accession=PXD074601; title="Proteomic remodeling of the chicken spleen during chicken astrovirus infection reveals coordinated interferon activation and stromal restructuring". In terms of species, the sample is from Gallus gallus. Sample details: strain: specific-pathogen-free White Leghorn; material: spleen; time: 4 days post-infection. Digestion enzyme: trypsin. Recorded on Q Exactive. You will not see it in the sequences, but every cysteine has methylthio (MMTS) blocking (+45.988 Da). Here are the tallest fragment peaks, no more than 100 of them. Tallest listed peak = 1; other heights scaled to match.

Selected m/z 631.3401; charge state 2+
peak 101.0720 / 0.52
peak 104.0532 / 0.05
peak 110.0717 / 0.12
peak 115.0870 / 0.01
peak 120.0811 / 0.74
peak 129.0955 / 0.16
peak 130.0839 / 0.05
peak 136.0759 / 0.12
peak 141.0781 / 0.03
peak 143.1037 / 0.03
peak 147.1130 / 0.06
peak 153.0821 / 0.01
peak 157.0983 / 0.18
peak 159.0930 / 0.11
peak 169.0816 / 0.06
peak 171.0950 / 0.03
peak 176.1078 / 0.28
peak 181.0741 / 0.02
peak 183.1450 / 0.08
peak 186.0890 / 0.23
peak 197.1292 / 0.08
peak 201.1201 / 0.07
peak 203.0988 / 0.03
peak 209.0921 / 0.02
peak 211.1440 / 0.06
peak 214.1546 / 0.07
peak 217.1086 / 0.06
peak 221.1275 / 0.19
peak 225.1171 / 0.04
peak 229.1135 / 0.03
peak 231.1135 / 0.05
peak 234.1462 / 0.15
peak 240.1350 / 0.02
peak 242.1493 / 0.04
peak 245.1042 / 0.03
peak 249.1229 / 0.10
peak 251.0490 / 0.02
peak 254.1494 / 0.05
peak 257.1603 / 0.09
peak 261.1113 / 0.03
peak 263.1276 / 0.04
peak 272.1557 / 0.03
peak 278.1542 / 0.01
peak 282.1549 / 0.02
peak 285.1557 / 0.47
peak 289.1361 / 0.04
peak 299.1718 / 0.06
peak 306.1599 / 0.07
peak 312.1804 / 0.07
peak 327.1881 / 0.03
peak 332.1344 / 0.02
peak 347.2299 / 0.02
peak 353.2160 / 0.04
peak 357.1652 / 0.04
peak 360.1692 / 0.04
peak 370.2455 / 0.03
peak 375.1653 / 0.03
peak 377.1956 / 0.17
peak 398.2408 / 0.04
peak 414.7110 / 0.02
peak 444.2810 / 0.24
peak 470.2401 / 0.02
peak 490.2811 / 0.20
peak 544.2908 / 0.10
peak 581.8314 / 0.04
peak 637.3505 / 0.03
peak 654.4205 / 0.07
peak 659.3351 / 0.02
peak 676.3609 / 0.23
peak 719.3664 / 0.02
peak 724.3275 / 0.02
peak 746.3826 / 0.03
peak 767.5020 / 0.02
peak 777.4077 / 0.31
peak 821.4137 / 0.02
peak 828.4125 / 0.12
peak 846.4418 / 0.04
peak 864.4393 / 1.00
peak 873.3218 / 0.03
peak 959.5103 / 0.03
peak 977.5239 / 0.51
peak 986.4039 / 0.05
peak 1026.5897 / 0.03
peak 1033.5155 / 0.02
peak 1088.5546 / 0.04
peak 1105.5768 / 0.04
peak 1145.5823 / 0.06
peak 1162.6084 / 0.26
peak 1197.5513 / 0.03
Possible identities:
1) VGQLSTWLAMR, 99%
PTMs: none | Monoisotopic mass: 1260.6649 Da | Mass error: +0.6 ppm | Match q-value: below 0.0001 | Protein: ATP synthase F(0) complex subunit f, mitochondrial (ATP5J2, A0A8V0ZQN7) | Residues: 117-127 | Taxon: Gallus gallus | Precursor neutral mass: 1260.666 Da | Stretches of unproven order: M10-R11
Assignments: 101.07 -> Imm-Q, 104.05 -> Imm-M, 157.10 -> b2, 159.09 -> Imm-W, 186.09 -> internal GQ, 214.15 -> internal QL-28, 242.15 -> internal QL, 257.16 -> a3, 285.16 -> b3, 289.14 -> y2-17, 299.17 -> internal GQL, 306.16 -> y2, 360.17 -> y3-17, 370.25 -> a4, 375.17 -> internal STW, 377.20 -> y3, 398.24 -> b4, 490.28 -> y4, 544.29 -> y9-18^2, 659.34 -> y5-17, 676.36 -> y5, 777.41 -> y6, 864.44 -> y7, 959.51 -> y8-18, 977.52 -> y8, 1088.55 -> y9-17, 1105.58 -> y9, 1145.58 -> y10-17, 1162.61 -> y10